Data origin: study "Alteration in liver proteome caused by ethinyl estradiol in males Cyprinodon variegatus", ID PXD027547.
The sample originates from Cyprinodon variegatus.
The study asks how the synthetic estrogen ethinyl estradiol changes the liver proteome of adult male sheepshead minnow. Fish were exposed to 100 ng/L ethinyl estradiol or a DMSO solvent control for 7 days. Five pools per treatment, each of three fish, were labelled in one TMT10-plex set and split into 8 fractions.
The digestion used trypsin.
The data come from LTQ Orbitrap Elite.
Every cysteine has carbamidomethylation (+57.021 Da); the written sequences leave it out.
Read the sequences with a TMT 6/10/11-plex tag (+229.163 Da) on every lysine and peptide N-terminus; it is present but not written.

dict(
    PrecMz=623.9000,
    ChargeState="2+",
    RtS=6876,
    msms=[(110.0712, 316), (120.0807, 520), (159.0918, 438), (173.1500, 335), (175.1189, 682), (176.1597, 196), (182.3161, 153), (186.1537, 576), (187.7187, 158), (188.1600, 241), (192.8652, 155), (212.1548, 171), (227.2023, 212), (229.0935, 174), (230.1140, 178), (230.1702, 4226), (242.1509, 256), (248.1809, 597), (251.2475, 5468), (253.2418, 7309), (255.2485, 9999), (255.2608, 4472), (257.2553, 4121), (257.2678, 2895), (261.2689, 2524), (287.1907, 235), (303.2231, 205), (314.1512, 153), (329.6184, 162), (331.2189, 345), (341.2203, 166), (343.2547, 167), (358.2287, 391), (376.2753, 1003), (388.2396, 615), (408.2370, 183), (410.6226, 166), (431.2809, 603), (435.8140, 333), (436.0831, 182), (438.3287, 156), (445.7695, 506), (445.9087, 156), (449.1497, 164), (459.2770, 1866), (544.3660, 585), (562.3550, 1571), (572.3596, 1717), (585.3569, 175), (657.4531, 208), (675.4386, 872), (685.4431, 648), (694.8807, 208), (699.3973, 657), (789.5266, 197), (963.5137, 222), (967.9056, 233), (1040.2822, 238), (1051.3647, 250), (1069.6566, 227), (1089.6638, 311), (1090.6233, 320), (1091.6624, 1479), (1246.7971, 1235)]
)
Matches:
1. TGAILWK | near certain
Molecular formula: C54[13C]8H101N11[15N]2O13 | Calculated mass: 1245.7851 Da | Explained intensity: 25% | Bonds covered: 6 of 6 | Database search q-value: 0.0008 | Organism: Cyprinodon variegatus
Marked peaks:
376.2753,y1+
562.3550,y2+
675.4386,y3+
331.2189,b1+
388.2396,b2+
459.2770,b3+
572.3596,b4+
685.4431,b5+
303.2231,a1+
431.2809,a3+
544.3660,a4+
657.4531,a5+
1246.7971,prec+
159.0918,W immonium
230.1702,whole tag